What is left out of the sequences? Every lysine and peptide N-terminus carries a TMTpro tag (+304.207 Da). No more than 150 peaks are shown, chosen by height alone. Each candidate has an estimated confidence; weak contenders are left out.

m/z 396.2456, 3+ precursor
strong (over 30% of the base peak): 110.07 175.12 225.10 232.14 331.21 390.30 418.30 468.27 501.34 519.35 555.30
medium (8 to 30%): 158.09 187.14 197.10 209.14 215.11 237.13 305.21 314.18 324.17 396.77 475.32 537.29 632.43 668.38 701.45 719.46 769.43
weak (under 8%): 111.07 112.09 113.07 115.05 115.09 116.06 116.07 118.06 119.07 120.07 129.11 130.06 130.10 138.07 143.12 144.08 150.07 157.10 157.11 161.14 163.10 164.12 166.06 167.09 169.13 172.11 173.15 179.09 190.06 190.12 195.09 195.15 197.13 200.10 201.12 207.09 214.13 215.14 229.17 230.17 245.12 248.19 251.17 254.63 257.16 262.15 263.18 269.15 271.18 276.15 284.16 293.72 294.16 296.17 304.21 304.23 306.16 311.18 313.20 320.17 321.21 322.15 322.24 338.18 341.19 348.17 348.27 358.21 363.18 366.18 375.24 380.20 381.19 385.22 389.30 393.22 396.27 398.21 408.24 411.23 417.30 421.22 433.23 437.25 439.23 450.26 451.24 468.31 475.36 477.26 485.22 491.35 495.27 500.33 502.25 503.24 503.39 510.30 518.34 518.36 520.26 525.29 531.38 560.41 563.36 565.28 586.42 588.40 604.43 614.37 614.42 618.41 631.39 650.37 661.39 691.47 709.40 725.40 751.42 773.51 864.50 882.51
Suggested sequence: ITISHVGR
Posterior probability: 99%
Lower-ranked matches: -
Chemical formula: C46[13C]7H92N14[15N]2O14; Theoretical neutral mass: 1185.7154 Da; Error: -0.4 ppm; Matched intensity: 83%; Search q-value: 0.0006; Neutral mass: 1185.715 Da; Residues the ladder does not order: none
Labelled peaks: 175.12 y1, 232.14 y2, 331.21 y3, 468.27 y4, 555.30 y5, 668.38 y6, 769.43 y7, 385.22 y7^2, 418.30 b1, 519.35 b2, 632.43 b3, 719.46 b4, 157.11 y1-H2O, 158.09 y1-NH3, 214.13 y2-H2O, 215.11 y2-NH3, 313.20 y3-H2O, 314.18 y3-NH3, 450.26 y4-H2O, 451.24 y4-NH3, 537.29 y5-H2O, 269.15 y5-H2O^2, 650.37 y6-H2O, 751.42 y7-H2O, 501.34 b2-H2O, 614.42 b3-H2O, 701.45 b4-H2O, 390.30 a1, 491.35 a2, 604.43 a3, 691.47 a4, 157.10 internal-VG, 187.14 internal-TI-CO, 197.10 internal-SH-CO, 197.13 internal-TI-H2O, 201.12 internal-IS, 207.09 internal-SH-H2O, 209.14 internal-HV-CO, 215.14 internal-TI, 225.10 internal-SH, 237.13 internal-HV, 294.16 internal-HVG, 306.16 internal-SHV-H2O, 320.17 internal-ISH-H2O, 324.17 internal-SHV, 338.18 internal-ISH, 381.19 internal-SHVG, 437.25 internal-ISHV, 439.23 internal-TISH, 110.07 immonium H, 112.09 immonium R-NH3, 129.11 immonium R, 305.21 intact tag, 111.07 immonium H isotope

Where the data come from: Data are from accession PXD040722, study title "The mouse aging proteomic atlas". Species sampled: Mus musculus. Recorded for this sample: strain: C57BL/6J; genotype: wild type; mixed in run: ages 6, 15, 24 and 30 months. Digestion protease: trypsin. Data acquired on Orbitrap Fusion Lumos.